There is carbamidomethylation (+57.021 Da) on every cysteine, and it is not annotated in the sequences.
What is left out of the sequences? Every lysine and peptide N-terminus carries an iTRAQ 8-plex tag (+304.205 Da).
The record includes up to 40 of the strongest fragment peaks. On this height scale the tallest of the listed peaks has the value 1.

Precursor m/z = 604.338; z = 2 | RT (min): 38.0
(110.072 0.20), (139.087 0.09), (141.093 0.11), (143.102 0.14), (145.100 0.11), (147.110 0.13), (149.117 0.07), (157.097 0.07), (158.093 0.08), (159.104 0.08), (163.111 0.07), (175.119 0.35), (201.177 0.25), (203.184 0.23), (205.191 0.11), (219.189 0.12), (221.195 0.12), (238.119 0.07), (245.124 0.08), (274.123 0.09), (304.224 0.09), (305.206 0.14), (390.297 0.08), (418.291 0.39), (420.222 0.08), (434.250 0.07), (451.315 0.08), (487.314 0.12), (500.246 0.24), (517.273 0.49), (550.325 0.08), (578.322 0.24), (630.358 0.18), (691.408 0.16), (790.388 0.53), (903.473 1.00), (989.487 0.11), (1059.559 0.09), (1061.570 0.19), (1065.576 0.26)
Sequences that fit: {"LCLPSASR": "firm, 99%"}
PTMs: only the fixed ones
Molecular formula: C44[13C]7H90N15[15N]O15S
Intensity explained: 43%
Bond coverage: 5 of 7
Neutral mass: 1206.661 Da
Residues whose order the peaks leave open: S5-S7
Labelled peaks:
(110.072 0.20) unknown, (139.087 0.09) unknown, (141.093 0.11) unknown, (143.102 0.14) unknown, (145.100 0.11) unknown, (147.110 0.13) unknown, (149.117 0.07) unknown, (157.097 0.07) unknown, (158.093 0.08) y1-NH3, (159.104 0.08) unknown, (163.111 0.07) unknown, (175.119 0.35) y1, (201.177 0.25) unknown, (203.184 0.23) unknown, (205.191 0.11) unknown, (219.189 0.12) unknown, (221.195 0.12) unknown, (238.119 0.07) unknown, (245.124 0.08) y2-NH3, (274.123 0.09) int CL, (304.224 0.09) unknown, (305.206 0.14) unknown, (390.297 0.08) a1, (418.291 0.39) b1, (420.222 0.08) y4, (434.250 0.07) unknown, (451.315 0.08) unknown, (487.314 0.12) unknown, (500.246 0.24) y5-NH3, (517.273 0.49) y5, (550.325 0.08) a2, (578.322 0.24) b2, (630.358 0.18) y6, (691.408 0.16) b3, (790.388 0.53) y7, (903.473 1.00) unknown, (989.487 0.11) unknown, (1059.559 0.09) unknown, (1061.570 0.19) unknown, (1065.576 0.26) unknown

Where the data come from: The sample is from Sus scrofa domesticus. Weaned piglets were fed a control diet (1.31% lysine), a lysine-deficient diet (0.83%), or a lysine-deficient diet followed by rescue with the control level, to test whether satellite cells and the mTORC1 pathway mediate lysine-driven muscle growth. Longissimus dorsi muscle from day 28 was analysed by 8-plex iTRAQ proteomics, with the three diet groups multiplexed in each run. Experimental condition: run type: fraction series; strain: Duroc x Landrace x Large White crossbred; material: longissimus dorsi skeletal muscle; multiplexed diets: control (1.31% lysine), lysine deficiency (0.83% lysine), lysine rescue, pooled reference; fraction: 10. Digest: trypsin. Instrument: Orbitrap Fusion; fragmentation: HCD.